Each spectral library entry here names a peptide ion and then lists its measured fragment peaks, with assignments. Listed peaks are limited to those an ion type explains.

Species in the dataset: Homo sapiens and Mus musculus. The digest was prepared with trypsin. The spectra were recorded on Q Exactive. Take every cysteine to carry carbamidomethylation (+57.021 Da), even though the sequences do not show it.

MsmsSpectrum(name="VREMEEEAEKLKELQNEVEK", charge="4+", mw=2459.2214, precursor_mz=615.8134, mz_values=np.array([258.144, 276.155, 375.223, 516.258, 519.954, 562.966, 611.308, 611.558, 611.807, 618.308, 645.301, 672.824, 679.386, 696.006, 743.907, 746.362, 774.342, 779.425, 801.391, 843.946, 859.447, 903.384, 974.419, 988.497, 1103.462]), intensity_values=np.array([33, 34, 22, 51, 34, 31, 61, 97, 80, 62, 86, 19, 44, 21, 38, 50, 100, 61, 20, 29, 21, 71, 28, 25, 30]), annotation=["y2-H2O", "y2", "y3", "b4", "y13 3+", "y14 3+", "p-H2O 4+", "p-NH3 4+", "p-NH3 4+ isotope", "y5", "b5", "b11 2+", "y11 2+", "b17 3+", "y12 2+", "y6", "b6", "y13 2+", "b13 2+", "y14 2+", "y7", "b7", "b8", "y8", "b9"])
Conf.: 99%

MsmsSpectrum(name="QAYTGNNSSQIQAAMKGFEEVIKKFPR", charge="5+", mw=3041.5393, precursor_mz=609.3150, mz_values=np.array([216.097, 242.150, 419.239, 447.186, 547.334, 584.328, 617.263, 627.010, 635.275, 664.706, 707.395, 732.293, 736.405, 739.430, 788.516, 804.949, 805.448, 840.467, 875.986, 876.486, 931.503, 940.015, 940.517, 996.557, 1349.756]), intensity_values=np.array([55, 21, 33, 30, 53, 35, 27, 61, 30, 78, 33, 22, 74, 41, 26, 30, 32, 48, 83, 100, 37, 54, 76, 39, 21]), annotation=["SQ internal", "QI internal", "y3", "b4-NH3", "y4", "y15 3+", "b6-H2O", "y16 3+", "b6", "y17 3+", "y18 3+", "b7-NH3", "y19 3+", "y12 2+", "y6", "y13 2+", "y13 2+ isotope", "y14 2+", "y15 2+", "y15 2+ isotope", "y16-NH3 2+", "y16 2+", "y16 2+ isotope", "y17 2+", "y11"])
Conf.: 99%